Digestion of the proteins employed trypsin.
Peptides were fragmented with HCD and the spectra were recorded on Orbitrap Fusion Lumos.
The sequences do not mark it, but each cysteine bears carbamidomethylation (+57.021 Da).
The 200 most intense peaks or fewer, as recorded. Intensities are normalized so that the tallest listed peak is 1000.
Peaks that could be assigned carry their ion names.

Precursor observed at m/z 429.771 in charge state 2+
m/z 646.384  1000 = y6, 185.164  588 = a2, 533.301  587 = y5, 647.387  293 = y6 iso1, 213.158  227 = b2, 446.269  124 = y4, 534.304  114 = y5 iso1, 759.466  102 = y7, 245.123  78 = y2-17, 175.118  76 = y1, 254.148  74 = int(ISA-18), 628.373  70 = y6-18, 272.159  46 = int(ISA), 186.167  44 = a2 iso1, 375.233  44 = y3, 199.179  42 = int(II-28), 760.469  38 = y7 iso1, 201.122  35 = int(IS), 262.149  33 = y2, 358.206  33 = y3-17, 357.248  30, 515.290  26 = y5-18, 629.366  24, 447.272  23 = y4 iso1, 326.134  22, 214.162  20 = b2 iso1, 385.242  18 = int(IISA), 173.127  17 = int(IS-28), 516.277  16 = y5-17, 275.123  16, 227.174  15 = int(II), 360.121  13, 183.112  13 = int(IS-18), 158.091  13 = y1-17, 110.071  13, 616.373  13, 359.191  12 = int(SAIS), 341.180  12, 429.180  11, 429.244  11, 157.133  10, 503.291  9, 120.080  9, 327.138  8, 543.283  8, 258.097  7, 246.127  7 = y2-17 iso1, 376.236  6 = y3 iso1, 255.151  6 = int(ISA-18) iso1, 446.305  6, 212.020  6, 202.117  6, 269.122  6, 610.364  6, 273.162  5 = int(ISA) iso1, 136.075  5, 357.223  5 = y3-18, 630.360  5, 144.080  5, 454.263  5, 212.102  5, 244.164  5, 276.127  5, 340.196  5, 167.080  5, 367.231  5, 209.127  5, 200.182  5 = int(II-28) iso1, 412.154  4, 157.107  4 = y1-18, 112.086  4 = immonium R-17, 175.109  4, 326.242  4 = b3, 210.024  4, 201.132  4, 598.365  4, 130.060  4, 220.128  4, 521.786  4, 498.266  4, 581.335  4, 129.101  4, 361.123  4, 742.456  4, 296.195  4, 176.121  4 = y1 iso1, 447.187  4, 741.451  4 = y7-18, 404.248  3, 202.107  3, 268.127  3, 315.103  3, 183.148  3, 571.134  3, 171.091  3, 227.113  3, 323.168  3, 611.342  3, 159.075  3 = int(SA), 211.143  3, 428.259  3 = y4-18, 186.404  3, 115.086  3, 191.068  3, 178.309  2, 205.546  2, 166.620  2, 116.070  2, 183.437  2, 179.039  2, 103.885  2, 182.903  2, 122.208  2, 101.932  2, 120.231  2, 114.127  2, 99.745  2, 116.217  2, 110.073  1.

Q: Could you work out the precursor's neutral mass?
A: 857.527 Da, obtained as 2 × (m/z − 1.00728).

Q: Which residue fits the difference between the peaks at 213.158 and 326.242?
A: gap=113.084; residue=leucine or isoleucine (L/I); residue mass=113.084

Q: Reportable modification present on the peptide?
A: No modifications to list.

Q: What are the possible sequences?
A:
#1 VIISAISR, probability 99%

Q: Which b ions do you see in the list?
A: b2 and b3.

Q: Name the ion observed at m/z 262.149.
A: That's y2 at m/z 262.149, in other words the last 2 residues (SR), charge 1+.